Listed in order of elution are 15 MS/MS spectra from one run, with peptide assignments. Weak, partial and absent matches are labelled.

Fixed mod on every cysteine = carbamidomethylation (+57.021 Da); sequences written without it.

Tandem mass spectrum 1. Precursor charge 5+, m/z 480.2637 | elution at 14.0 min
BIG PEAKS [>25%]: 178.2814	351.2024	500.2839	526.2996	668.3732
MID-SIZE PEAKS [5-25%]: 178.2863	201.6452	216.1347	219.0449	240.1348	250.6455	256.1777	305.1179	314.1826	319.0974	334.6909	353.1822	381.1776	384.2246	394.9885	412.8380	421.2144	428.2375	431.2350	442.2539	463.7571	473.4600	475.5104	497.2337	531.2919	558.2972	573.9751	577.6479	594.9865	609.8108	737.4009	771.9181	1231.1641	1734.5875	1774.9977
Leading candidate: VRKQDVEAYEKPASKPAPQQK (high)
PTMs: none
Formula: C105H173N31O33
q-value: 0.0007
Residues the ladder does not order: V1-R2, K3-D5, V6-E7, Y9-E10, P12-A13, S14-K15, P16-A17, P18-K21
Fragment assignments: y4 = 500.2839; y4 2+ = 250.6455; y6 = 668.3732; y6 2+ = 334.6909; y8 2+ = 442.2539; y10 2+ = 526.2996; y10 3+ = 351.2024; y14 2+ = 771.9181; b2 = 256.1777; b5 2+ = 314.1826; b7 2+ = 428.2375; b8 2+ = 463.7571; b10 2+ = 609.8108; internal SK = 216.1347; internal KPAS = 384.2246

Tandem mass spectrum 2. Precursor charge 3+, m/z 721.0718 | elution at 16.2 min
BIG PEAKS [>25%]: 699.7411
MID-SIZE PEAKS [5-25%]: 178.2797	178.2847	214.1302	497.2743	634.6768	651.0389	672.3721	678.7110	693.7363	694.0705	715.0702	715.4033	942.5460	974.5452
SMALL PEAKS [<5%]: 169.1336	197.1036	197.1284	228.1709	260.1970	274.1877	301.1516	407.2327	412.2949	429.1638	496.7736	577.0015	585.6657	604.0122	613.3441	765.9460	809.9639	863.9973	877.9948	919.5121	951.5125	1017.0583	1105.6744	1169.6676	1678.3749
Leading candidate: GRPVTGPGNRPLKSLSHM(ox)LK (high)
PTMs: oxidation on M18
Formula: C93H161N31O26S
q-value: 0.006
Residues the ladder does not order: G1-R2, P3-R10, P11-L15, S16-H17, L19-K20
Fragment assignments: y2 = 260.1970; y3 = 407.2327; y10 = 1169.6676; y18 2+ = 974.5452; b2 = 214.1302; b10 2+ = 496.7736; b15 2+ = 765.9460; b17 2+ = 877.9948; b18 2+ = 951.5125; y10-CH4SO = 1105.6744; y18-CH4SO 2+ = 942.5460; b2-NH3 = 197.1036; precursor-CH4SO 3+ = 699.7411; precursor-H2O 3+ = 715.0702; precursor-NH3 3+ = 715.4033; b10 2+ isotope = 497.2743

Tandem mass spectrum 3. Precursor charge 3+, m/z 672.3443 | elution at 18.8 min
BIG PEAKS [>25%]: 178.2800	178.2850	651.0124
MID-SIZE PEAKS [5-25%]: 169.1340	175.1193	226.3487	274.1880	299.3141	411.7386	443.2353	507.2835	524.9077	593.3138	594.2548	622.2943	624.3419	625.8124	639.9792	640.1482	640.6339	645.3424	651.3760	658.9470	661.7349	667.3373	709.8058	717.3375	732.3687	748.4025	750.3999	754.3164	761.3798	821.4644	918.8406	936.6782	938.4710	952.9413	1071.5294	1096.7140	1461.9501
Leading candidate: not identified

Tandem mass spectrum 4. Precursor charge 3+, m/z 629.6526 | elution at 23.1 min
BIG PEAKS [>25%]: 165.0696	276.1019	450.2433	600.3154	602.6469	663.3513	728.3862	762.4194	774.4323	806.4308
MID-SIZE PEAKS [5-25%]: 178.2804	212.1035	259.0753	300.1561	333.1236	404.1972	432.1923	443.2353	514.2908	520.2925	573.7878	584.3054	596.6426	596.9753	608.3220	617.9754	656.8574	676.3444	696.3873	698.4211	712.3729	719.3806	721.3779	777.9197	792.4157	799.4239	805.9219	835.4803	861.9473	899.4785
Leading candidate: M(ox)QGVEISDKHIEVMVR (low)
Fragment assignments: y12 2+ = 728.3862; y13 2+ = 777.9197; y14 2+ = 806.4308; b2 = 276.1019; b3 = 333.1236; b4 = 432.1923; y12-H2O 2+ = 719.3806; y15-NH3 2+ = 861.9473; b2-CH4SO = 212.1035; b2-NH3 = 259.0753; a4 = 404.1972; precursor-CH4SO 3+ = 608.3220

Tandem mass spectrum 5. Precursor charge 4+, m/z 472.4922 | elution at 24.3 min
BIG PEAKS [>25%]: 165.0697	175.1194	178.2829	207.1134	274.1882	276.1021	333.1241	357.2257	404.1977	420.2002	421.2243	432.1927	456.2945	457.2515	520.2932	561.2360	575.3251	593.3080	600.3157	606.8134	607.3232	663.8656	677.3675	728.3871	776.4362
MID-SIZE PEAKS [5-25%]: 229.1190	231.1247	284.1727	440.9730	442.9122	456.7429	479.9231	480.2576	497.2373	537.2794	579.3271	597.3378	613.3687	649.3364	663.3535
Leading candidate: M(ox)QGVEISDKHIEVMVR (high)
PTMs: oxidation on M1
Formula: C79H135N23O26S2
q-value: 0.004
Residues the ladder does not order: M1-Q2, S7-M14
Fragment assignments: y1 = 175.1194; y2 = 274.1882; y10 2+ = 607.3232; y11 2+ = 663.8656; y11 3+ = 442.9122; y12 2+ = 728.3871; b2 = 276.1021; b3 = 333.1241; b4 = 432.1927; b5 = 561.2360; b5-CH4SO = 497.2373; a4 = 404.1977

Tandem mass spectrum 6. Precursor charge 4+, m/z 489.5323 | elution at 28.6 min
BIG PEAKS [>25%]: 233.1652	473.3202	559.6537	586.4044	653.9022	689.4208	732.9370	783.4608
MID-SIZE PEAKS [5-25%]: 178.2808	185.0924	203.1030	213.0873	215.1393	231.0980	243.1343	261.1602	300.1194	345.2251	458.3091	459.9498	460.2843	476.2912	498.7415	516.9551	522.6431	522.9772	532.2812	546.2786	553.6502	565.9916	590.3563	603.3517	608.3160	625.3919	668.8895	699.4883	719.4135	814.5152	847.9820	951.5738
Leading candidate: FLETSAGGLKHDIIGLRK (very high)
PTMs: none
Formula: C88H147N25O25
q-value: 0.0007
Residues the ladder does not order: G8-K10, G15-K18
Fragment assignments: y4 = 473.3202; y5 = 586.4044; y6 = 699.4883; y7 = 814.5152; y8 = 951.5738; y8 2+ = 476.2912; y11 2+ = 625.3919; y12 2+ = 653.9022; y13 2+ = 689.4208; y13 3+ = 459.9498; y14 2+ = 732.9370; y15 2+ = 783.4608; y15 3+ = 522.6431; y16 2+ = 847.9820; y17 3+ = 603.3517; b2 = 261.1602; a2 = 233.1652; internal ET-CO = 203.1030; internal ET-H2O = 213.0873; internal LE-CO = 215.1393; internal ET = 231.0980; internal LE = 243.1343; y13 3+ isotope = 460.2843; y15 3+ isotope = 522.9772

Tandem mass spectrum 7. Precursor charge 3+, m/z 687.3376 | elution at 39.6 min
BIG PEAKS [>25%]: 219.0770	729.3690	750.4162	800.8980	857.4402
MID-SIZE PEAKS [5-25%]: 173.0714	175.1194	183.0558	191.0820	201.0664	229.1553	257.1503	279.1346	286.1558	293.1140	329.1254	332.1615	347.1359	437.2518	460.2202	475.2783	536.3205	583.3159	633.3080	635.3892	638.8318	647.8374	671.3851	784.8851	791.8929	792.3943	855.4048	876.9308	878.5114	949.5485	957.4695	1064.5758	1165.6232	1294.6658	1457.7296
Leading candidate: none found

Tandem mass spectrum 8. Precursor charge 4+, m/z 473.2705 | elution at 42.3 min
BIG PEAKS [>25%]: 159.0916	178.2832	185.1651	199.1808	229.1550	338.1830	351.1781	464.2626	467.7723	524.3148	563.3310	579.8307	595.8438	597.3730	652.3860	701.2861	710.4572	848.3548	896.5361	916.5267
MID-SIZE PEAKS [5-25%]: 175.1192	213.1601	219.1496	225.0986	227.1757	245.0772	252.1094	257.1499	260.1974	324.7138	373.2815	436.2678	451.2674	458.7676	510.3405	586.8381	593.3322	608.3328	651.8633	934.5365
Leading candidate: LVNHVLSSGSWISHLIK (very high)
PTMs: none
Formula: C87H140N24O23
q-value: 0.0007
Residues the ladder does not order: L1-V2, N3-H4, L6-S10, I16-K17
Fragment assignments: y2 = 260.1974; y3 = 373.2815; y4 = 510.3405; y5 = 597.3730; y6 = 710.4572; y7 = 896.5361; b2 = 213.1601; b4 = 464.2626; b5 = 563.3310; a2 = 185.1651; a4 = 436.2678; internal ISH = 338.1830; internal VNH = 351.1781; internal ISHL = 451.2674; immonium W = 159.0916

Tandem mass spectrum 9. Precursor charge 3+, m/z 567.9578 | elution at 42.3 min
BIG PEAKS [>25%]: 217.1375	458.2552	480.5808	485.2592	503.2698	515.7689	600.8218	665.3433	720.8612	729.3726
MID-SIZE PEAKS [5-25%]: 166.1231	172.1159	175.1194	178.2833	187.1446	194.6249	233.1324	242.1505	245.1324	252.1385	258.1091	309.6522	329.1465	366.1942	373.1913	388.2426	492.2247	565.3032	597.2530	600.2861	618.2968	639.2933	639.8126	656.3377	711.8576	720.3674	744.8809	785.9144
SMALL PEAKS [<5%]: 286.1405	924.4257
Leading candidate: MK(ac)ALDADANANIEKR (very low) or (ac)-MKALDADANANIEKR (very low)
Fragment assignments, taking the likeliest candidate: y1 = 175.1194; y8 2+ = 458.2552; y9 2+ = 515.7689; y12 2+ = 665.3433; y14 2+ = 785.9144; b3 = 373.1913; y11-NH3 2+ = 600.2861; y12-H2O 2+ = 656.3377; internal ADA = 258.1091

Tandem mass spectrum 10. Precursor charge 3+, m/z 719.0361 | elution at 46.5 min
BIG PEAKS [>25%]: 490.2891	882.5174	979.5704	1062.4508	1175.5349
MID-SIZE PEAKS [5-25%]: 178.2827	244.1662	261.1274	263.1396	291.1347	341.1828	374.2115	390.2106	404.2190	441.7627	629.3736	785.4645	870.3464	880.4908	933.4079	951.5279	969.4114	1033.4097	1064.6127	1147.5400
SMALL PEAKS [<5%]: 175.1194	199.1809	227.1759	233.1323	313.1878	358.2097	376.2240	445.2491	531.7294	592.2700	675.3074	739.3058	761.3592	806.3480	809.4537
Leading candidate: no peptide assigned

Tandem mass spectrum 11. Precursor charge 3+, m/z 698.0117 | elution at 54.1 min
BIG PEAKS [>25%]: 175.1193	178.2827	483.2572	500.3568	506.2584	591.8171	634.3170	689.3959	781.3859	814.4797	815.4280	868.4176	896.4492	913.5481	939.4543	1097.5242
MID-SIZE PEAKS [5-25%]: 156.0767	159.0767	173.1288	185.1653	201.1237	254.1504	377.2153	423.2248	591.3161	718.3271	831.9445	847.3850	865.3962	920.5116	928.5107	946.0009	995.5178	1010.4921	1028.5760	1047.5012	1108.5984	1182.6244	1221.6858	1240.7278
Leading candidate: unknown

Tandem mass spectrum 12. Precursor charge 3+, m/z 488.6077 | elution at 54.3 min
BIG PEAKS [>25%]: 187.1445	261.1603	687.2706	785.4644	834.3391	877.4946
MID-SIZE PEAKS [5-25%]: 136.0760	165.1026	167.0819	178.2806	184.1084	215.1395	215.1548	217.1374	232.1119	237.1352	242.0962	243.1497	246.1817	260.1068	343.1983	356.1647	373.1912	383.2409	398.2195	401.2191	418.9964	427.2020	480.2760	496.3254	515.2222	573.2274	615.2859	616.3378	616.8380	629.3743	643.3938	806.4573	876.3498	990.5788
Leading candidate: TIQMIAYFLHVK (very high)
PTMs: none
Formula: C70H110N16O16S
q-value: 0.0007
Residues the ladder does not order: T1-I2, V11-K12
Fragment assignments: y2 = 246.1817; y3 = 383.2409; y4 = 496.3254; y5 = 643.3938; y6 = 806.4573; y7 = 877.4946; y8 = 990.5788; b2 = 215.1395; b3 = 343.1983; a2 = 187.1445; internal QM-CO = 232.1119; internal HV = 237.1352; internal QM = 260.1068; internal FL = 261.1603; internal IQM = 373.1912; internal FLH = 398.2195; immonium Y = 136.0760

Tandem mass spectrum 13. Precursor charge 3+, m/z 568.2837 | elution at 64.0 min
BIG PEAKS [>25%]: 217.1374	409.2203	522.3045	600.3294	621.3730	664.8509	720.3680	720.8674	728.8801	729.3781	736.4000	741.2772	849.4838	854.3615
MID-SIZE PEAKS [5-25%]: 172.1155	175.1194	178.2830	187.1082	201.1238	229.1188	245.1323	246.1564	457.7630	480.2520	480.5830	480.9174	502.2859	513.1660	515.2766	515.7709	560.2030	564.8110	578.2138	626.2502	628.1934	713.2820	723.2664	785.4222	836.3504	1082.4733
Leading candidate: LDSM(ox)DYIIDVLYAR (very high)
PTMs: oxidation on M4
Formula: C76H119N17O25S
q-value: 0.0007
Residues the ladder does not order: L1-D2, S3-D5
Fragment assignments: y1 = 175.1194; y2 = 246.1564; y3 = 409.2203; y4 = 522.3045; y5 = 621.3730; y6 = 736.4000; y7 = 849.4838; b2 = 229.1188; b5 = 578.2138; b6 = 741.2772; b7 = 854.3615; b9 = 1082.4733; b5-H2O = 560.2030; b6-H2O = 723.2664; b7-H2O = 836.3504; a2 = 201.1238; a6 = 713.2820; internal SM(ox)DY = 513.1660

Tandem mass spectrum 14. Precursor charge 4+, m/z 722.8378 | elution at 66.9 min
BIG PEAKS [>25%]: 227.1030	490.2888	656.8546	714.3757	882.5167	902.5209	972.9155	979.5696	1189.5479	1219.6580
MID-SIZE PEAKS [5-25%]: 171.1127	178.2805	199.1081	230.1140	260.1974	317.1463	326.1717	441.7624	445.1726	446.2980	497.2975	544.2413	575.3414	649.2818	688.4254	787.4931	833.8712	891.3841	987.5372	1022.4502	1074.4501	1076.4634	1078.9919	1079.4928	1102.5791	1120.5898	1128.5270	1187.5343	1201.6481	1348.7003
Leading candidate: GIEFDAVLVYDASEEHYHTEHDRR (high)
PTMs: none
Formula: C126H182N36O43
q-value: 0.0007
Residues the ladder does not order: G1-I2, E3-A6, A12-R24
Fragment assignments: y13 2+ = 833.8712; y14 2+ = 891.3841; y15 2+ = 972.9155; y16 2+ = 1022.4502; y17 2+ = 1078.9919; y18 2+ = 1128.5270; b2 = 171.1127; b5-H2O = 544.2413; y17 2+ isotope = 1079.4928

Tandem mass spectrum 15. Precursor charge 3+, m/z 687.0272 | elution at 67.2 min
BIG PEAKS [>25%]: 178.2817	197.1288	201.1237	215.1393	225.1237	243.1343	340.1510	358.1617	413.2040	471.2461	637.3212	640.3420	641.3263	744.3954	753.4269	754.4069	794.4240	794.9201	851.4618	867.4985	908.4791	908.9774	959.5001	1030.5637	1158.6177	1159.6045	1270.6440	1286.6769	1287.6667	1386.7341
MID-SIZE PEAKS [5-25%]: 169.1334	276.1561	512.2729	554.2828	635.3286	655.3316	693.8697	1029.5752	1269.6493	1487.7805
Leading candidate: none found

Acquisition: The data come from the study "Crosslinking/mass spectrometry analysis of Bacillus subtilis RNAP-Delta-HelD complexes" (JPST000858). Crosslinking mass spectrometry was used to probe how binding of the delta subunit and HelD reshapes Bacillus subtilis RNA polymerase. RNAP purified from a helD/rpoE deletion strain was assembled alone, with delta, with HelD, or with both. Each complex was crosslinked with sulfo-SDA and analysed unfractionated and as size-exclusion fractions enriched for crosslinked peptides. The sample: organism: Bacillus subtilis; material: purified RNA polymerase complex; genotype: RNAP from helD and rpoE (delta) deletion strain; treatment: HelD added; extract: SEC-enriched crosslinked peptides; fraction: SEC fraction 8. Enzyme used for proteolysis: trypsin. Instrument for these spectra: Orbitrap Fusion Lumos.